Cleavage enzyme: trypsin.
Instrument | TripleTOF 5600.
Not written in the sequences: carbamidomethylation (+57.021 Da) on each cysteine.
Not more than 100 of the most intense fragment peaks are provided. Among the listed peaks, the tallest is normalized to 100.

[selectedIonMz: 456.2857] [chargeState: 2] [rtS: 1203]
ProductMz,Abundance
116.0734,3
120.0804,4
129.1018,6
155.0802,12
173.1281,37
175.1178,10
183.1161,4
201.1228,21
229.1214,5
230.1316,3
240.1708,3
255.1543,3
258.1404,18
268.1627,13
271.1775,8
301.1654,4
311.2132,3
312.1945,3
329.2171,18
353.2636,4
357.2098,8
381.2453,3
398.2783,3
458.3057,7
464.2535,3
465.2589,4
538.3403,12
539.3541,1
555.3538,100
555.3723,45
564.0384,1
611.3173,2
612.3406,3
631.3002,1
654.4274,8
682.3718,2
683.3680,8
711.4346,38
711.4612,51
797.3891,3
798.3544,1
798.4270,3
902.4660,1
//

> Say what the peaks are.
155.0802 = internal PG; 173.1281 = a(2)+; 175.1178 = y(1)+; 183.1161 = b(2)-H2O+; 201.1228 = b(2)+; 258.1404 = b(3)+; 268.1627 = internal PGI; 271.1775 = y(2)-NH3+; 329.2171 = a(4)+; 357.2098 = b(4)+; 381.2453 = internal PGIL; 458.3057 = y(4)+; 538.3403 = y(5)-NH3+; 555.3538 = y(5)+; 654.4274 = y(6)+; 711.4612 = y(7)+

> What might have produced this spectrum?
  SIGVPGILR - 99%

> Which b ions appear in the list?
b2, b3 and b4.

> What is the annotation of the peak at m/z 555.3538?
The signal at m/z 555.3538 corresponds to y(5)+, namely the last 5 residues (PGILR), charge 1+.

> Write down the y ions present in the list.
y1, y4, y5, y6 and y7.

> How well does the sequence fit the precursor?
Computed m/z 456.2873, giving -3.5 ppm error.